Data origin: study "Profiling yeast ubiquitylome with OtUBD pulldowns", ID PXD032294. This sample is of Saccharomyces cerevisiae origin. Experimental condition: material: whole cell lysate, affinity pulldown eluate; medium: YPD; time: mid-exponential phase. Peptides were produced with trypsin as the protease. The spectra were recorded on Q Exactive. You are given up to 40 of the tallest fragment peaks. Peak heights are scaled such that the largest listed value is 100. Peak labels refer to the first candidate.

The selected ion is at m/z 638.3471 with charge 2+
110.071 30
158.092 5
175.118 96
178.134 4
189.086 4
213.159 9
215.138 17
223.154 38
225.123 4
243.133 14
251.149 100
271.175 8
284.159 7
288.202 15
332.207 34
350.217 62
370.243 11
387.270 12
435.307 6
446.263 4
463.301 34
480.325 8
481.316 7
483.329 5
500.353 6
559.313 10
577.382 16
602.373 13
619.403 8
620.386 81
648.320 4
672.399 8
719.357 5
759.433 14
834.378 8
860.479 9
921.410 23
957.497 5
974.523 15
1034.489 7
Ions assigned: 175.118 = y_1 +R | 288.202 = y_2 +L | 559.313 = y_5 +SSP | 672.399 = y_6 +L | 759.433 = y_7 +S | 860.479 = y_8 +T | 974.523 = y_9 +N | 189.086 = b_2 +ST | 158.092 = y_1-NH3 | 271.175 = y_2-NH3 | 957.497 = y_9-NH3 | 284.159 = b_3-H2O
ID: STINTSLSSPLR
Certainty: 99%
Chemical formula: C53H94N16O20 | Precursor mass error: -2.6 ppm | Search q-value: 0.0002 | Species: Saccharomyces cerevisiae